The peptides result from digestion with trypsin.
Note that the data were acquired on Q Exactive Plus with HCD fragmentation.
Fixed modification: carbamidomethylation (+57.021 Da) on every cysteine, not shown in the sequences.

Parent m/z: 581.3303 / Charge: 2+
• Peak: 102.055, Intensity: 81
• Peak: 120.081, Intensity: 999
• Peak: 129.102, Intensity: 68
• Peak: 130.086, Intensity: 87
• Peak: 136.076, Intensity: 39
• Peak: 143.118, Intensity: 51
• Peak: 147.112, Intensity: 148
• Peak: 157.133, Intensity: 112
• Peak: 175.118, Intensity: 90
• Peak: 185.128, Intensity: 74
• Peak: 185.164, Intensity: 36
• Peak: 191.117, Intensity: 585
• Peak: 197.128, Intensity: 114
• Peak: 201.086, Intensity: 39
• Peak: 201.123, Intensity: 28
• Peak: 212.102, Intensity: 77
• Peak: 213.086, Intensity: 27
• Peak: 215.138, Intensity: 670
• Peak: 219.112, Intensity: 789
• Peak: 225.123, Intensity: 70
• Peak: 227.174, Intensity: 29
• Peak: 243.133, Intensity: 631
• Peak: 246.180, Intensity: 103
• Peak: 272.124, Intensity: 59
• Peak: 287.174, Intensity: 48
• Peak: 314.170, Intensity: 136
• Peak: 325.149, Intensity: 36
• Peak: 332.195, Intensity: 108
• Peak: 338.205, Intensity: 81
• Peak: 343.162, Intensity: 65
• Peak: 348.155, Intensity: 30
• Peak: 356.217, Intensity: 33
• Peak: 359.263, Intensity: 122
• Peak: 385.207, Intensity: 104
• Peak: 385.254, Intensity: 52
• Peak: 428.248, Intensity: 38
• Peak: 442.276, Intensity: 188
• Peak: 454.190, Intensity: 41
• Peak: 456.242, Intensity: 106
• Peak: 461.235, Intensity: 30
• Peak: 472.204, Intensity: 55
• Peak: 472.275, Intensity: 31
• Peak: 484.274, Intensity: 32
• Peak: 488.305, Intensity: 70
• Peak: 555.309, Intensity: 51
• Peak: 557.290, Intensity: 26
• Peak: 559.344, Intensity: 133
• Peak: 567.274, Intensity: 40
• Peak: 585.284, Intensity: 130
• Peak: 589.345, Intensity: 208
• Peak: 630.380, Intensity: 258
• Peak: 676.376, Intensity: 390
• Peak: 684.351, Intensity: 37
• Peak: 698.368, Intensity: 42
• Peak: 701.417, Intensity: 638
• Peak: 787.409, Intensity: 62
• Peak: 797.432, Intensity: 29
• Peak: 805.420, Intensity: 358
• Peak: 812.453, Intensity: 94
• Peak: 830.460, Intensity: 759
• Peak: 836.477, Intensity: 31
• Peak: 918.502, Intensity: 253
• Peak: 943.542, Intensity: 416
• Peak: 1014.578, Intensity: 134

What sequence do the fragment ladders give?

The uncharged mass of the precursor at m/z 581.3303 (2+) is 1160.646 Da.

y ladder (C-terminus first), start = water + proton (19.018):
y1 147.112: +128.094 = K
y2 246.180: +99.068 = V
y3 359.263: +113.083 = L/I
y4 488.305: +129.042 = E
y5 559.344: +71.039 = A
y6 630.380: +71.036 = A
y7 701.417: +71.037 = A
y8 830.460: +129.043 = E
y9 943.542: +113.082 = L/I
y10 1014.578: +71.036 = A
Intact peptide (MH+) less the final y ion: 147.08 = F

b series (read from the N-terminus; start 1.007, a proton):
b2 219.112: +218.105 = possibly A + F
b3 332.195: +113.083 = L/I
b4 461.235: +129.040 = E

Calculated mass 1160.644 Da; matched peptide FAIEAAAELVK. Telling L from I takes more than these masses.

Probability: 99%
Matched peaks: immonium F at 120.081, b2 at 219.112, y8 at 830.460, int(IE-CO) at 215.138, y7 at 701.417, int(IE) at 243.133, a2 at 191.117, y9 at 943.542, y6 at 630.380, y1 at 147.112, int(AIE) at 314.170, y10 at 1014.578, y5 at 559.344, y3 at 359.263, int(AI-CO) at 157.133, b3 at 332.195, int(AIEA) at 385.207, y2 at 246.180, y8-H2O at 812.453, y1-NH3 at 130.086, immonium E at 102.055, int(AI) at 185.128, y4 at 488.305, int(IE-H2O) at 225.123, y1-H2O at 129.102, int(EAAA) at 343.162, int(EAA) at 272.124, int(EA) at 201.086, y9^2 at 472.275, b4 at 461.235